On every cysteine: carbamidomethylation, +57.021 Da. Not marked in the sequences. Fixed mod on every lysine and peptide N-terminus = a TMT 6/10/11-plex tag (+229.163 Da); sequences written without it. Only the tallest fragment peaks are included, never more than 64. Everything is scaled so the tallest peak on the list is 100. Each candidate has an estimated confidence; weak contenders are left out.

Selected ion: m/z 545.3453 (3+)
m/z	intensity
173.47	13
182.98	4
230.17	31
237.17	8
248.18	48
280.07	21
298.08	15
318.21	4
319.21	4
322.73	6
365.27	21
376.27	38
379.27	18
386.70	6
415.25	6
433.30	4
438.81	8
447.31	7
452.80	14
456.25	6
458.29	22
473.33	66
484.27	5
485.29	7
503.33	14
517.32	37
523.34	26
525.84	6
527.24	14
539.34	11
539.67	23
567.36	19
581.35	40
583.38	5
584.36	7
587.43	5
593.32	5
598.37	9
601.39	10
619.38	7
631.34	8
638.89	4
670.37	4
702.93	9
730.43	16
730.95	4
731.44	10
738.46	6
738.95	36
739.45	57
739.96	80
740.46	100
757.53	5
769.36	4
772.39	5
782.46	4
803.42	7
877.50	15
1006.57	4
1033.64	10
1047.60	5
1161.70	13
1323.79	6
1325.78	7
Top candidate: KGIFEQPK (confidence 0.99)
Mods: only the fixed ones; Elemental formula: C68[13C]12H131N14[15N]3O18; Calculated monoisotopic mass: 1633.0172 Da; Backbone bonds with an ion: 7 of 7; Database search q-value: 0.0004; Measured neutral mass: 1633.014 Da
Assignments:
m/z 473.33: y(2)
m/z 581.35: b(6)++
m/z 376.27: y(1)
m/z 517.32: b(5)++
m/z 230.17: intact tag
m/z 539.67: precursor-NH3+++
m/z 379.27: b(3)++
m/z 730.43: y(4)
m/z 877.50: y(5)
m/z 452.80: b(4)++
m/z 1161.70: b(6)
m/z 539.34: precursor-H2O+++
m/z 1033.64: b(5)
m/z 601.39: y(3)
m/z 237.17: y(2)++
m/z 584.36: y(3)-NH3
m/z 322.73: b(2)++
m/z 757.53: b(3)
m/z 1047.60: y(7)
m/z 583.38: y(3)-H2O
m/z 587.43: b(1)

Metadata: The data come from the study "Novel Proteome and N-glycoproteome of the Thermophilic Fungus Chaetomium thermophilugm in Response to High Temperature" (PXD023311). The biological material was derived from Thermochaetoides thermophila. Conditions of this sample: strain: CGMCC 3.17990; material: mycelium; medium: CCM medium; time: 3 days growth; temperature: 30, 50 and 55 °C mixed in one TMT set; fraction: 2. The digestion used trypsin. The fragmentation method was HCD, and the measurements were made on Q Exactive Plus.